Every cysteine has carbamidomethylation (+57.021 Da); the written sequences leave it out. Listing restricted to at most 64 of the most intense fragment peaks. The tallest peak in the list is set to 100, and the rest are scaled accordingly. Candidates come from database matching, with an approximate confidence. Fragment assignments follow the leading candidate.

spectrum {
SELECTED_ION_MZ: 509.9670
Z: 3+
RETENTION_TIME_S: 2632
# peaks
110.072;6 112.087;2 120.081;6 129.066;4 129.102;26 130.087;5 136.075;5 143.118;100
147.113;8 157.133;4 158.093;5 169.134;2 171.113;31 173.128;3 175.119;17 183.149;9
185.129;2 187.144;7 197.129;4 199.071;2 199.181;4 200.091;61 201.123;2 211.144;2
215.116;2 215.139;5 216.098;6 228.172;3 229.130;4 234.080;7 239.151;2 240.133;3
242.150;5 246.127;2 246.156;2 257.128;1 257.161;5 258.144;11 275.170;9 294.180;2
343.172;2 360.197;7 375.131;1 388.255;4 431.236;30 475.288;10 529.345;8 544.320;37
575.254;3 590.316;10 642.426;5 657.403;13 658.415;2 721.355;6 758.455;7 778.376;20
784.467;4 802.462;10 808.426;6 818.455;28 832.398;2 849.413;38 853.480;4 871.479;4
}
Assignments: 112.087 [imm. R-NH3] | 158.093 [y1-NH3] | 175.119 [y1] | 211.144 [b2-NH3] | 228.172 [b2] | 229.130 [y2-NH3] | 246.156 [y2] | 343.172 [y3-NH3] | 360.197 [y3] | 431.236 [y4] | 544.320 [y5] | 657.403 [y6] | 758.455 [y7] | 853.480 [b8-H2O] | 871.479 [b8]
Likeliest peptide: VKTLAQETIIANAR
Reliability: confident, 99%
PTMs: none | Formula: C66H118N20O21 | Precursor error: +0.7 ppm | Bonds covered: 8 of 13 | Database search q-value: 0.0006 | Protein: Glucosamine-6-phosphate isomerase (DPMN_115620, A0A9D4QTI7) | Observed mass: 1526.879 Da

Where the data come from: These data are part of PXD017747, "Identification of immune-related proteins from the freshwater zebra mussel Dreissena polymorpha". The sample is from Dreissena polymorpha. The peptides result from digestion with trypsin. Instrument of acquisition: Q Exactive HF.